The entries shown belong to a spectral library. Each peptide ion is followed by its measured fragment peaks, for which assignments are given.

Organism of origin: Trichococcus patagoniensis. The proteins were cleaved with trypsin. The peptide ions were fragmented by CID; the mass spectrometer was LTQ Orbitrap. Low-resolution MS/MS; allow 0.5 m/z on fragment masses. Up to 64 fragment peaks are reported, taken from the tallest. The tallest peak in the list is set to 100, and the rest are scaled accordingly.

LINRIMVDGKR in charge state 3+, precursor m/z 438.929
(180.81, 6.06)
(198.90, 6.94)
(214.16, 1.93)
(226.34, 3.45)
(227.00, 4.15)
(238.35, 3.14)
(287.64, 1.60)
(291.85, 4.01)
(325.68, 2.48)
(333.15, 9.28)
(347.48, 1.87)
(355.42, 1.72)
(356.77, 6.24)
(357.45, 1.61)
(360.19, 8.44) y3
(371.09, 4.79)
(382.45, 1.82)
(395.37, 2.38)
(401.41, 2.19)
(406.49, 3.43)
(411.51, 2.06)
(415.97, 2.09)
(419.77, 2.91)
(420.66, 7.11)
(427.17, 5.07)
(429.12, 11.76)
(430.30, 4.49)
(432.88, 2.01)
(465.53, 1.91)
(471.33, 5.36)
(475.22, 18.27) y4
(482.64, 1.64)
(487.91, 2.57) y8^2
(497.18, 2.12) b4
(503.04, 2.00)
(509.03, 44.26)
(509.88, 5.65)
(514.90, 3.25)
(526.60, 3.57)
(535.98, 11.66) y9-18^2
(544.92, 100.00) y9^2
(546.64, 5.26)
(571.18, 2.36)
(574.34, 13.57) y5
(575.42, 1.73) y5 M+1
(592.22, 3.83)
(601.47, 26.88) y10^2
(605.09, 2.00)
(606.70, 1.99)
(607.39, 1.86)
(609.72, 1.78)
(610.35, 5.92) b5
(628.30, 3.11)
(642.67, 1.67)
(650.50, 2.68)
(697.89, 1.62)
(705.20, 2.90)
(710.71, 1.78)
(727.21, 1.74)
(728.84, 2.07)
(729.53, 3.97)
(740.72, 2.20)
(741.38, 8.78) b6
(955.45, 2.74) b8
Est. probability: 99%

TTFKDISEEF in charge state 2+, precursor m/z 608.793
(202.88, 14.61) b2
(212.91, 8.67)
(277.02, 13.17) y2-18
(294.81, 17.79) y2
(333.34, 12.17)
(350.33, 14.26)
(398.09, 9.00)
(421.27, 17.57)
(438.15, 22.51)
(466.77, 18.73)
(468.62, 14.98)
(473.63, 14.64)
(494.71, 16.08)
(510.67, 24.11)
(517.02, 35.28)
(526.14, 98.58) b9^2
(527.52, 27.61)
(541.92, 19.97)
(544.76, 8.81)
(547.96, 17.11)
(558.30, 21.86) y9^2
(564.26, 37.26)
(573.11, 11.04)
(576.78, 9.66)
(577.63, 12.17)
(580.28, 20.73)
(586.44, 19.52)
(587.79, 22.99)
(589.60, 15.70)
(590.33, 51.07)
(591.05, 86.33)
(593.45, 17.98)
(596.13, 16.56)
(597.35, 26.59)
(599.46, 92.68) prec-18^2
(600.45, 14.39)
(687.85, 9.83)
(700.00, 22.58)
(706.13, 36.77) b6
(709.65, 31.05)
(713.92, 10.64)
(729.64, 9.20)
(749.32, 10.93)
(761.78, 53.17)
(762.58, 17.49)
(764.46, 12.72)
(772.60, 12.35)
(773.87, 13.05)
(774.50, 9.59)
(782.66, 15.04)
(797.35, 18.54)
(805.97, 10.10)
(806.82, 26.44)
(818.28, 14.16)
(830.18, 8.56)
(849.23, 11.31) y7-18
(867.06, 11.25)
(871.13, 16.60)
(904.36, 12.82) b8-18
(922.41, 45.65) b8
(974.37, 14.93)
(1014.39, 26.34) y8
(1051.27, 100.00) b9
(1055.30, 16.14)
Est. probability: 99%

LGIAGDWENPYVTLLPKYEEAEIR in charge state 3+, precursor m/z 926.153
(326.76, 2.88)
(366.62, 3.42)
(468.31, 4.68)
(509.19, 13.31) b6-18
(527.20, 5.92) b6
(567.81, 5.98) y9^2
(600.36, 3.19) y5-17
(625.06, 3.96)
(650.30, 3.83)
(708.15, 3.47)
(713.18, 3.13) b7
(731.24, 4.46)
(756.21, 3.45)
(772.97, 3.80)
(789.35, 4.12)
(831.78, 21.78) y21^3
(833.82, 2.77)
(842.28, 5.22) b8
(843.33, 5.45)
(863.76, 7.58)
(869.66, 20.81) y22^3
(884.03, 11.89)
(888.19, 7.20)
(889.20, 3.49)
(893.00, 11.61)
(898.52, 3.68)
(902.48, 3.96)
(904.53, 12.81)
(911.24, 28.22) y15^2
(914.27, 5.04)
(960.67, 2.97)
(962.19, 4.57)
(967.89, 28.39) y16^2
(968.56, 27.17)
(970.83, 8.44)
(974.06, 3.40)
(1032.38, 45.56) y17^2
(1033.08, 26.39)
(1054.22, 3.39)
(1088.49, 2.68)
(1125.68, 60.89) y18^2
(1126.40, 12.81)
(1134.76, 10.38) y9
(1135.72, 3.69) y9 M+1
(1141.99, 8.76)
(1146.84, 8.75)
(1183.02, 34.84) y19^2
(1184.56, 3.49)
(1202.64, 6.25) y20-18^2
(1211.39, 73.68)
(1212.07, 100.00) y20^2
(1213.55, 3.77)
(1231.06, 3.34)
(1238.63, 4.21)
(1244.89, 3.18)
(1246.95, 64.75) y21^2
(1247.58, 33.89) y10
(1248.55, 4.22) y10 M+1
(1331.72, 3.98)
(1360.73, 3.39) y11
(1461.41, 6.01)
(1501.16, 3.23)
(1625.52, 2.88)
(1805.70, 3.98)
Est. probability: 99%

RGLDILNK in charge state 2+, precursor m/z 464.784
(147.17, 8.69) y1
(199.51, 2.78)
(200.12, 6.96)
(208.07, 4.12)
(209.13, 5.18)
(215.13, 6.51)
(216.95, 3.06)
(218.09, 30.74)
(219.14, 4.04)
(226.15, 13.44)
(235.02, 4.46)
(242.46, 2.97)
(243.14, 11.19) y2-18
(244.15, 10.14)
(245.00, 2.73)
(246.76, 22.79)
(261.09, 18.41) y2
(317.86, 14.43)
(319.07, 2.64)
(365.16, 9.87)
(374.23, 2.23) y3
(425.30, 2.67) b4-17
(429.18, 3.75)
(435.14, 2.72)
(437.48, 2.60)
(442.24, 54.05) b4
(443.24, 6.83) b4 M+1
(446.08, 11.29)
(447.03, 16.54)
(447.88, 2.87)
(448.80, 4.26)
(452.12, 6.51)
(452.84, 2.86)
(454.90, 3.69)
(455.75, 6.51)
(456.49, 28.30)
(457.84, 3.62)
(487.09, 28.05) y4
(488.33, 3.18)
(507.26, 6.70)
(537.99, 2.27)
(555.12, 35.30) b5
(556.21, 6.22) b5 M+1
(560.05, 4.60)
(564.84, 26.66)
(573.55, 3.88)
(574.27, 100.00)
(575.42, 14.42)
(590.09, 2.26)
(629.49, 13.43)
(630.37, 8.22)
(631.05, 2.38)
(638.64, 22.88)
(639.24, 7.96)
(640.18, 14.38)
(651.33, 2.20) b6-17
(667.76, 9.42)
(668.44, 85.35) b6
(765.22, 2.50)
(782.30, 38.84) b7
(783.28, 28.03)
(784.26, 3.10)
(799.83, 5.86)
(800.54, 4.68)
Est. probability: 95%